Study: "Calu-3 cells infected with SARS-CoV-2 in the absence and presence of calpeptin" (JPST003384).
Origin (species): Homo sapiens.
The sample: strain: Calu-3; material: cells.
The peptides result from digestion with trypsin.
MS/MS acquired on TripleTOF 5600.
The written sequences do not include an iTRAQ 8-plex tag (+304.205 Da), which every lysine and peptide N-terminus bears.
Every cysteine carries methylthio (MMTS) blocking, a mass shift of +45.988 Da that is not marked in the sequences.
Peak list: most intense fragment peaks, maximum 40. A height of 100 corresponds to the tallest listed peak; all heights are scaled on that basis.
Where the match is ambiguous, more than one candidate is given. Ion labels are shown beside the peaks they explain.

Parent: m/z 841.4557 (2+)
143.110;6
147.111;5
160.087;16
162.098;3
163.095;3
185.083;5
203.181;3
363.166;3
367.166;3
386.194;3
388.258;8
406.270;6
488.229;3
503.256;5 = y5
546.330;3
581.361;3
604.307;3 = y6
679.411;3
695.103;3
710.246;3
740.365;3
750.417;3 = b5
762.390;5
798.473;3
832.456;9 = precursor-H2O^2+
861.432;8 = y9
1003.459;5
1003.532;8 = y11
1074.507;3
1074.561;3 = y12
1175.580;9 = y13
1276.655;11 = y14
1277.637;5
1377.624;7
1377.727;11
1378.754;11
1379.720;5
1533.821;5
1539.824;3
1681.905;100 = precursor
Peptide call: TTTAAAVASTGPSSR (prob. 0.99)
Elemental formula: C62[13C]7H120N21[15N]O26
Precursor error: +1.1 ppm
Intensity explained: 52%
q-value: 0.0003
Species: Homo sapiens
Observed mass: 1680.897 Da
Stretches of unproven order: V7-S9, G11-R15